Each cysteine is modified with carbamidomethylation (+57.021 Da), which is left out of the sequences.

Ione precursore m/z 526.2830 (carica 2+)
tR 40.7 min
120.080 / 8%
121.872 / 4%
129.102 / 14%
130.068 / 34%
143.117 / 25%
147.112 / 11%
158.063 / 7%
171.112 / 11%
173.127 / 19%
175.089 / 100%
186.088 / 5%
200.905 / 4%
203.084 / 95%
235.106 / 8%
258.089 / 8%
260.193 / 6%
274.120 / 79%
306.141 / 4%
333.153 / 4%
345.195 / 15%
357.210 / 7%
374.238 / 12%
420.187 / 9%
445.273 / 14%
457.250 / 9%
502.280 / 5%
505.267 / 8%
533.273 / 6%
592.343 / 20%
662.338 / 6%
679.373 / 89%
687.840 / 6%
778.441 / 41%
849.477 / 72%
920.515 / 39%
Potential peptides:
#1 MAAVSFANLK [0.99]
Modified residues: none; Elemental formula: C47H78N12O13S; Calculated mass: 1050.5532 Da; Mass error: -1.7 ppm; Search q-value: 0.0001; Protein match: transketolase (tkt-1, O17759); Measured neutral mass: 1050.551 Da
Interpreted peaks: 147.112 (y1) | 260.193 (y2) | 374.238 (y3) | 445.273 (y4) | 592.343 (y5) | 679.373 (y6) | 778.441 (y7) | 849.477 (y8) | 920.515 (y9) | 203.084 (b2) | 274.120 (b3) | 129.102 (y1-H2O) | 357.210 (y3-NH3) | 175.089 (a2) | 143.117 (internal AV-CO) | 171.112 (internal AV) | 186.088 (internal AN) | 235.106 (internal SF) | 306.141 (internal SFA) | 333.153 (internal FAN) | 420.187 (internal SFAN) | 120.080 (Imm-F)

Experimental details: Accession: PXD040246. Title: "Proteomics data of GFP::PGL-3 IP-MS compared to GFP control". Organism: Caenorhabditis elegans. The protein sample was treated with trypsin for digestion. Data were collected with HCD fragmentation on Orbitrap Exploris 480.